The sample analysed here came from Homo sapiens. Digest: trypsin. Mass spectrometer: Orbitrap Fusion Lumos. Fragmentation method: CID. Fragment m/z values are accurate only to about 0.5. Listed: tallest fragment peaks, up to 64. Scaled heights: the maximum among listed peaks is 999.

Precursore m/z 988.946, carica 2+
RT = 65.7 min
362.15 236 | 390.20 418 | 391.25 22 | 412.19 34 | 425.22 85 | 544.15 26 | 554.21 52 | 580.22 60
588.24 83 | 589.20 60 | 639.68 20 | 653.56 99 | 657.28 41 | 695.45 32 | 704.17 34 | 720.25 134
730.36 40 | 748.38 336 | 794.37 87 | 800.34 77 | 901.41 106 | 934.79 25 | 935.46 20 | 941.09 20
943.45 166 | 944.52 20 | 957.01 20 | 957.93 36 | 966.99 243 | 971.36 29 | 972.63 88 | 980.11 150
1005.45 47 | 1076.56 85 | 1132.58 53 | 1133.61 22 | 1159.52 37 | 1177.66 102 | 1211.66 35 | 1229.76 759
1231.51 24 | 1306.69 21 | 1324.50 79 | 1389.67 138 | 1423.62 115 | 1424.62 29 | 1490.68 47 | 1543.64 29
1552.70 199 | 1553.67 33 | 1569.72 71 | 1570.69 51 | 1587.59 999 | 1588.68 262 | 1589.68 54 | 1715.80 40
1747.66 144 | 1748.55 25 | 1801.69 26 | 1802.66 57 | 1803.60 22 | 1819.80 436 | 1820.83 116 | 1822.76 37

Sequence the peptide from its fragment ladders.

The precursor ion at m/z 988.946 carries charge 2+, so its neutral mass is 1975.877 Da.

Reading from the C-terminal end, the y series starts at water plus a proton (19.018):
y(n) 425.22: +406.20 = residues left unassigned
y(n) 554.21: +128.99 = E
y(n) 653.56: +99.35 = V
y(n) 800.34: +146.78 = F
y(n) 901.41: +101.07 = T
y(n) 972.63: +71.22 = A
y(n) 1132.58: +159.95 = C(+57.02)
y(n) 1229.76: +97.18 = P
y(n) 1389.67: +159.91 = C(+57.02)
y(n) 1490.68: +101.01 = T
y(n) 1587.59: +96.91 = P
Taking the last y ion from MH+ leaves 389.29 = C(+57.02) with the terminal +229.16

b ions in order from the N-terminus, measured from a proton (1.007):
b1 390.20: +389.19 = C(+57.02) with the terminal +229.16
b3 588.24: +198.04 = a gap, perhaps P + T, or V + V
b4 748.38: +160.14 = C(+57.02)
b6 1005.45: +257.07 = a gap, perhaps A + W, or C(+57.02) + P, or E + Q, or R + T
b7 1076.56: +71.11 = A
b8 1177.66: +101.10 = T
b9 1324.50: +146.84 = F
b10 1423.62: +99.12 = V
b11 1552.70: +129.08 = E
b12 1715.80: +163.10 = Y
b13 1802.66: +86.86 = S
Whole peptide (MH+, less water) minus the last b ion: 156.21 = R

Calculated mass 1975.879 Da; matched peptide (tmt)-C(cam)PTC(cam)PC(cam)ATFVEYSR.

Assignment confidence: confident
Identified fragments: 362.15: a1, 390.20: b1, 391.25: b1 iso1, 425.22: y3, 554.21: y4, 588.24: b3, 653.56: y5, 695.45: y11²⁺, 720.25: a4, 730.36: b4-H2O, 748.38: b4, 794.37: y13²⁺, 800.34: y6, 901.41: y7, 972.63: y8, 980.11: parent-H2O²⁺, 1005.45: b6, 1076.56: b7, 1132.58: y9, 1133.61: y9 iso1, 1159.52: b8-H2O, 1177.66: b8, 1211.66: y10-H2O, 1229.76: y10, 1306.69: b9-H2O, 1324.50: b9, 1389.67: y11, 1423.62: b10, 1424.62: b10 iso1, 1490.68: y12, 1552.70: b11, 1553.67: b11 iso1, 1569.72: y13-H2O, 1587.59: y13, 1588.68: y13 iso1, 1715.80: b12, 1802.66: b13, 1803.60: b13 iso1